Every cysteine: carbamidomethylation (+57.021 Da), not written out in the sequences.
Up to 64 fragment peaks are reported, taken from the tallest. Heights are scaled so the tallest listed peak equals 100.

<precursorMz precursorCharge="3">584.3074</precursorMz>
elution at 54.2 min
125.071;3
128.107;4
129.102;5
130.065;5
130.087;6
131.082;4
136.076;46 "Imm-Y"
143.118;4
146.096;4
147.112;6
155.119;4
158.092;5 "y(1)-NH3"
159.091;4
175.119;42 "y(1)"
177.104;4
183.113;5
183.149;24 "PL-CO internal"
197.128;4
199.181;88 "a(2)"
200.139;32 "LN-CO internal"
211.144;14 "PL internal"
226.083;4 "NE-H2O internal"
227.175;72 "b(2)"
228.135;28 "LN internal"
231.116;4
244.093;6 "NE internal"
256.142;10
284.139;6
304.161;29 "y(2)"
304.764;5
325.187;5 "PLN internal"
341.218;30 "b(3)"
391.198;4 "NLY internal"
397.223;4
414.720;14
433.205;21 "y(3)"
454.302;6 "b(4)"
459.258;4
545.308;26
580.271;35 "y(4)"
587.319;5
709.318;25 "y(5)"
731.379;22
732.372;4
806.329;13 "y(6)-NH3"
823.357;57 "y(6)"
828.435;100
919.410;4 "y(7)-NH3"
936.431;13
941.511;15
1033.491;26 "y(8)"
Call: ILNLYTPLNEFEER
How sure: secure
Also possible: none
Elemental formula: C80H123N19O25 | Calculated mass: 1749.8938 Da | Mass error: +3.8 ppm | Matched intensity: 68% | Bonds covered: 10 of 13 | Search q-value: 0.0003 | Source protein: Unconventional myosin-Vb (MYO5B, Q9ULV0) | Species: Homo sapiens

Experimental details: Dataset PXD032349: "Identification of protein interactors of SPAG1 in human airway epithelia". Source organism: Homo sapiens. The digest was prepared with trypsin. Peptides were fragmented with HCD and the spectra were recorded on Q Exactive HF.